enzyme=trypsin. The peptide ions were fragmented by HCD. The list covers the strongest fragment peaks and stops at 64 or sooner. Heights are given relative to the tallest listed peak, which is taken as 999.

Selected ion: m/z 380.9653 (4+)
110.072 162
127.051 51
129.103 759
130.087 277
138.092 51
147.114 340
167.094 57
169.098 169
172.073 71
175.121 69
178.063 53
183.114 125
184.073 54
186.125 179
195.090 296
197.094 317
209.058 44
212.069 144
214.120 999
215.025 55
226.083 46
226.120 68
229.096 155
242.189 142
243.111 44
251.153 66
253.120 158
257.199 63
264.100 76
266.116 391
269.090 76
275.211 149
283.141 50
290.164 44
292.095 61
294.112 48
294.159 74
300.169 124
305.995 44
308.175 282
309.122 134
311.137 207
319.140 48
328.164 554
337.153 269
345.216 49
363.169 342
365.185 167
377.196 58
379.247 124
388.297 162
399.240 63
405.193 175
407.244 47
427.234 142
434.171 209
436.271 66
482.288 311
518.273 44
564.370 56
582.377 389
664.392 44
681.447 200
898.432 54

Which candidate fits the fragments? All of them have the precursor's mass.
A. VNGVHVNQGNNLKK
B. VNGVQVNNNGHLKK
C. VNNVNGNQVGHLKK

C fits best. Ion matches (b and y): 4 for A, 5 for B and 8 for C.

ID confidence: 0.99
Peak annotations: y1 at 147.114 | y2 at 275.211 | y3 at 388.297 | y5 at 582.377 | y6 at 681.447 | b2 at 214.120 | b3 at 328.164 | b4 at 427.234 | y1-H2O at 129.103 | y1-NH3 at 130.087 | y2-H2O at 257.199 | b2-NH3 at 197.094 | b3-NH3 at 311.137 | a2 at 186.125 | a3 at 300.169 | a4 at 399.240 | internal GH-CO at 167.094 | internal NG at 172.073 | internal GH at 195.090 | internal NN at 229.096 | internal LK at 242.189 | internal NQ at 243.111 | internal HL at 251.153 | internal VGH at 294.159 | internal GHL at 308.175 | internal HLK at 379.247 | internal VGHL at 407.244 | internal GHLK at 436.271 | Imm-H at 110.072